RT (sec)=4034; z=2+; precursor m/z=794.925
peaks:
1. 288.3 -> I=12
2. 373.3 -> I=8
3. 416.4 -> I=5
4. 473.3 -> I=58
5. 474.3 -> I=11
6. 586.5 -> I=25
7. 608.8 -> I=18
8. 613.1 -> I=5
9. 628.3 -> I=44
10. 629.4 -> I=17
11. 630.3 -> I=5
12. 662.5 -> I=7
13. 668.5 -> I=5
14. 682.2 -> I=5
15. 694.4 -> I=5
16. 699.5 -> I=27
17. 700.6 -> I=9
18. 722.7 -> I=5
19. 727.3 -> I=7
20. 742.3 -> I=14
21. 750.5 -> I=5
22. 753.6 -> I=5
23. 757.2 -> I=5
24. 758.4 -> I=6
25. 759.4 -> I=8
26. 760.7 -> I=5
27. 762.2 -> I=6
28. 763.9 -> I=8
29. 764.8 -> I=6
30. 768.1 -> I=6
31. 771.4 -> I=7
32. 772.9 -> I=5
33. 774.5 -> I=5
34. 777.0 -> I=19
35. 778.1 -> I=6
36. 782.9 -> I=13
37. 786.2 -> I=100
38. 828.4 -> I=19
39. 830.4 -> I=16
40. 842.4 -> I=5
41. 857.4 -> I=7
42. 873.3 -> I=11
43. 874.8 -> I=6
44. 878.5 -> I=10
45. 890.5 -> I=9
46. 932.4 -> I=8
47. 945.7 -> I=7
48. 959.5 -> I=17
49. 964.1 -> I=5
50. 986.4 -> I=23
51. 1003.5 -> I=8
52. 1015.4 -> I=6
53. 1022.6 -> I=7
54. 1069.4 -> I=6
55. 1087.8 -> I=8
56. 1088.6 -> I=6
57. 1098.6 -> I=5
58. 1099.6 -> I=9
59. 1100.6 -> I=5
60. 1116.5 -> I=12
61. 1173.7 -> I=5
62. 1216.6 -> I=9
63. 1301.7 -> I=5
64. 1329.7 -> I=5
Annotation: 288.3 -> y2, 373.3 -> b3, 416.4 -> y3, 473.3 -> y4, 586.5 -> y5, 608.8 -> y10++, 699.5 -> y6, 700.6 -> y6 13C, 742.3 -> b6-NH3, 759.4 -> b6, 786.2 -> precursor-H2O++, 830.4 -> y7, 873.3 -> b7-NH3, 890.5 -> b7, 959.5 -> y8, 986.4 -> b8-NH3, 1003.5 -> b8, 1087.8 -> y9, 1098.6 -> b9-H2O, 1099.6 -> b9-NH3, 1100.6 -> b9-NH3 13C, 1116.5 -> b9, 1173.7 -> b10, 1216.6 -> y10, 1301.7 -> b11, 1329.7 -> y11
Peptide: QMLEQEMLIGQLR [99%]
Modified residues: none
Chemical formula: C67H117N19O21S2
Matched intensity: 58%
Bonds covered: 10 of 12
Neutral mass: 1587.835 Da

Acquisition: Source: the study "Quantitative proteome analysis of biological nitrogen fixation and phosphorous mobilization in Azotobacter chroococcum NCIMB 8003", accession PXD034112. Recorded for this sample: organism: Azotobacter chroococcum; strain: NCIMB 8003; material: cells. Proteins were subjected to digestion with trypsin. Recorded with CID fragmentation (instrument: Orbitrap Fusion). Fragment masses are of low resolution, good to about 0.5 m/z.